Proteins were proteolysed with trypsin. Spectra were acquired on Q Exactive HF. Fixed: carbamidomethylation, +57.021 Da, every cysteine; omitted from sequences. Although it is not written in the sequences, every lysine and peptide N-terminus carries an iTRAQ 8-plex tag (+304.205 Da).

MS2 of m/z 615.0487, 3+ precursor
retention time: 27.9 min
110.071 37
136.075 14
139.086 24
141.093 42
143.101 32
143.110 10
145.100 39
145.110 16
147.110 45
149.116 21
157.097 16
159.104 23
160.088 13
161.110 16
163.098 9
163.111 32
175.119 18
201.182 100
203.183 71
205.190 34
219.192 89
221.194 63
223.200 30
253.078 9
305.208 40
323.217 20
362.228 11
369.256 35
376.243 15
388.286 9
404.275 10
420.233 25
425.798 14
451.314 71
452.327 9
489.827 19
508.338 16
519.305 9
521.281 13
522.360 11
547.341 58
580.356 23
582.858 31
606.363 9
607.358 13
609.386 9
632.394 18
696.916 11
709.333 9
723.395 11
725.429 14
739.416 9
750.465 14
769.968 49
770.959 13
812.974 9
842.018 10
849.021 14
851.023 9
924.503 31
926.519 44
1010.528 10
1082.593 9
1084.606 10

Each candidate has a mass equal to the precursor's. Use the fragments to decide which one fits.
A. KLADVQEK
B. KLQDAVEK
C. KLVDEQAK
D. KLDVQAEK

Choice B, KLQDAVEK. b and y ions that find a matching peak: 6 for A, 10 for B, 5 for C and 6 for D.

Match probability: 99%
Explained peaks:
y1 451.314
y2 580.356
y4 750.465
b1++ 369.256
b2++ 425.798
b3++ 489.827
b4++ 547.341
b5++ 582.858
b6++ 632.394
b7++ 696.916
tag ion 305.208